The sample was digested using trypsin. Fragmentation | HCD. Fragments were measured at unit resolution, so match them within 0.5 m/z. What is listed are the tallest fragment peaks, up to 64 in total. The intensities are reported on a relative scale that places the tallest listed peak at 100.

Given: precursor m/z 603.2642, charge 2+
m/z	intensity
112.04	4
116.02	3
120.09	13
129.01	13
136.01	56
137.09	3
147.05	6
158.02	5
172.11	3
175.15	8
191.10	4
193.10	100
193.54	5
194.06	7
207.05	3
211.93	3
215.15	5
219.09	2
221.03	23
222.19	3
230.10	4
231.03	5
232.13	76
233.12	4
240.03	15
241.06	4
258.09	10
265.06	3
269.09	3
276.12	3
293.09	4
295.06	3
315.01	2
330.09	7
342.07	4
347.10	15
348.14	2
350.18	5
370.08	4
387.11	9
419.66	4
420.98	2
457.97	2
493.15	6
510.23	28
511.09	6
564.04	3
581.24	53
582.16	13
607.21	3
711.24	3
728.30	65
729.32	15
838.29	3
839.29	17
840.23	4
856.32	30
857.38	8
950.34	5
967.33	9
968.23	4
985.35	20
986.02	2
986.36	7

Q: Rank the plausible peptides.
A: GYEQFAYDGR
Reliability: secure

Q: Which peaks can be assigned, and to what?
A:
120.09: imm. F
136.01: imm. Y
158.02: y1-NH3
175.15: y1
193.10: a2
215.15: y2-NH3
221.03: b2
232.13: y2
330.09: y3-NH3
347.10: y3
350.18: b3
510.23: y4
511.09: y4 iso1
581.24: y5
582.16: y5 iso1
607.21: b5-H2O
711.24: y6-NH3
728.30: y6
729.32: y6 iso1
838.29: y7-H2O
839.29: y7-NH3
840.23: y7-NH3 iso1
856.32: y7
857.38: y7 iso1
967.33: y8-H2O
968.23: y8-H2O iso1
985.35: y8

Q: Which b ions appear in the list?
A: b2 and b3.

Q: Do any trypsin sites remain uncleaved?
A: Zero.